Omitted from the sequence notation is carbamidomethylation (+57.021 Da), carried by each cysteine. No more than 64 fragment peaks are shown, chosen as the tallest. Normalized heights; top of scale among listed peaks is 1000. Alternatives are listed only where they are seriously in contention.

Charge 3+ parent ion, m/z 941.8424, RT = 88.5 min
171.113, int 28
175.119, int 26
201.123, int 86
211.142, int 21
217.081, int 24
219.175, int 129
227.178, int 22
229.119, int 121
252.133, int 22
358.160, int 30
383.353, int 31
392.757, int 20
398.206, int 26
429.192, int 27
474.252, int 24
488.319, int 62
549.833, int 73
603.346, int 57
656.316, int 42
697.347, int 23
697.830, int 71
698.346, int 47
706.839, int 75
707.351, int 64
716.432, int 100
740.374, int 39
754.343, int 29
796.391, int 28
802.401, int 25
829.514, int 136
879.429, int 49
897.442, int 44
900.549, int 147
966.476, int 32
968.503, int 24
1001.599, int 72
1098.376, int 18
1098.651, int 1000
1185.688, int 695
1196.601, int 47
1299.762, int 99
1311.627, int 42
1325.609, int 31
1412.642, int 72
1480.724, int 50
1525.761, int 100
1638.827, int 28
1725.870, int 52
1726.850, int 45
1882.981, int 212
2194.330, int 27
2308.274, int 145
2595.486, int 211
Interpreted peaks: 175.12 (y1+ +R) | 488.32 (y4+ +SIL) | 603.35 (y5+ +D) | 716.43 (y6+ +I) | 829.51 (y7+ +L) | 900.55 (y8+ +A) | 1001.60 (y9+ +T) | 1098.65 (y10+ +P) | 549.83 (y10++) | 1185.69 (y11+ +S) | 2308.27 (y22+) | 229.12 (b2+ +VE) | 358.16 (b3+ +E) | 429.19 (b4+ +A) | 1196.60 (b12+) | 1311.63 (b13+ +D) | 656.32 (b13++) | 1412.64 (b14+ +T) | 706.84 (b14++) | 1525.76 (b15+ +L) | 1638.83 (b16+ +L) | 1725.87 (b17+ +S) | 697.83 (b14-H2O++) | 201.12 (a2+) | 217.08 (DT internal)
Best hit: VEEASPGRPSSVDTLLSPTALIDSILR (99%)
Elemental formula: C122H207N33O43
Monoisotopic mass: 2822.5026 Da
Error: +1.0 ppm
Cleavages seen: 17 of 26
Neutral mass: 2822.505 Da
Residues the ladder does not order: V1-E2, P6-V12, S24-L26

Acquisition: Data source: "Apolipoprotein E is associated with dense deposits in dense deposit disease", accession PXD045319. The sample originates from Homo sapiens. Conditions of this sample: material: laser-microdissected glomeruli (FFPE kidney biopsy); clinical group: C3 glomerulonephritis. The digestion used trypsin.